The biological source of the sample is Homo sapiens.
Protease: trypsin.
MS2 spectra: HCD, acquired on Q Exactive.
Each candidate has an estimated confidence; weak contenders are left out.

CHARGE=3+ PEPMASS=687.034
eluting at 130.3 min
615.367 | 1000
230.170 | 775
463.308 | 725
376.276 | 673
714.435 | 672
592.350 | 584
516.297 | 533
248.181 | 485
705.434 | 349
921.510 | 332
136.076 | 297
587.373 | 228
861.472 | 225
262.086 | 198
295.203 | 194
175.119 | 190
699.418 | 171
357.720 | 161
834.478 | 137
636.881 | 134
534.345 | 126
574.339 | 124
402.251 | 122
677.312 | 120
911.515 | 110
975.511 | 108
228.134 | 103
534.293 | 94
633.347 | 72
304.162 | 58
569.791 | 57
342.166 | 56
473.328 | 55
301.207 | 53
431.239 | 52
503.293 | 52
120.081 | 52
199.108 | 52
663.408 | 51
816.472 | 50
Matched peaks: y1 +K[TMT6plex] (376.276); y2 +S (463.308); y3 +E (592.350); y4 +I (705.434); y5 +E (834.478); y6 +S (921.510); b1 +[TMT6plex]-A (301.207); b2 +T (402.251); b3 +N (516.297); b4 +V (615.367); b5 +V (714.435); b6 +M[Oxidation] (861.472); b7 +N (975.511); y3-H2O (574.339); y5-H2O (816.472); b7-CH4SO (911.515); a4 (587.373); internal M[Oxidation]N (262.086); Imm-Y (136.076); cleaved tag (230.170)
First choice: [TMT6plex]-ATNVVM[Oxidation]NYSEIESK[TMT6plex]
Match confidence: 0.99
Elemental formula: C83[13C]8H149N19[15N]2O30S | Explained intensity: 76% | Bonds covered: 13 of 13 | Protein match: Clathrin interactor 1 (CLINT1, Q14677) | Order not fixed by the main ion series: none